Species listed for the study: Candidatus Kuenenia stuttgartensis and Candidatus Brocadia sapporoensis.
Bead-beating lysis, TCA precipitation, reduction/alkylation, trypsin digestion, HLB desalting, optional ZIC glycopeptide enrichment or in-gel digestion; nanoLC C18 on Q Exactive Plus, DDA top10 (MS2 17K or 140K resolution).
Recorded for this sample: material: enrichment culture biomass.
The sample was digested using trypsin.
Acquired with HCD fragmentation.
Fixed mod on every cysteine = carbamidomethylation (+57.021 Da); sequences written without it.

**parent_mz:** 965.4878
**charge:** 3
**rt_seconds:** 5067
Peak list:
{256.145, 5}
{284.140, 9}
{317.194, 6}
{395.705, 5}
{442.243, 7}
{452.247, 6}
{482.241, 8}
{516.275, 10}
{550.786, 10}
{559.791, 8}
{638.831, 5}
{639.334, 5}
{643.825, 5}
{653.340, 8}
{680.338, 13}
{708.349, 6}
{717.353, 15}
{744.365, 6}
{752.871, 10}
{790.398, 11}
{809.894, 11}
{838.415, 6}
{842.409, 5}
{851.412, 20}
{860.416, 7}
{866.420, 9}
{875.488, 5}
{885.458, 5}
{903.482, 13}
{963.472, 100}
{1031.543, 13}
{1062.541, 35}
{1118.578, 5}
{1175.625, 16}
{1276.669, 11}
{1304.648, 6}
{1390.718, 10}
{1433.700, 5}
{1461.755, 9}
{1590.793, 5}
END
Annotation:
317.19,y_3 +AAR
680.34,y_6 +YAE
866.42,y_7 +W
963.47,y_8 +P
482.24,y_8 2+
1062.54,y_9 +V
1175.63,y_10 +I
1276.67,y_11 +T
1390.72,y_12 +N
1461.76,y_13 +A
1590.79,y_14 +E
442.24,b_4
653.34,b_6 +PN
790.40,b_7 +H
395.71,b_7 2+
903.48,b_8 +L
452.25,b_8 2+
1031.54,b_9 +Q
516.28,b_9 2+
1118.58,b_10 +S
559.79,b_10 2+
1304.65,b_11 +W
1433.70,b_12 +E
717.35,b_12 2+
752.87,b_13 2+ +A
809.89,b_14 2+ +N
860.42,b_15 2+ +T
550.79,b_10-H2O 2+
643.83,b_11-H2O 2+
708.35,b_12-H2O 2+
744.37,b_13-NH3 2+
851.41,b_15-H2O 2+
875.49,a_8
256.15,PW-CO internal
284.14,PW internal
Matches:
  EVGRPNHLQSWEANTIVPWYAEAAR | 0.70
  EVGRPNHIQSWEANTIVPWYAEAAR | 0.30
The sequence fits with Ile and with Leu.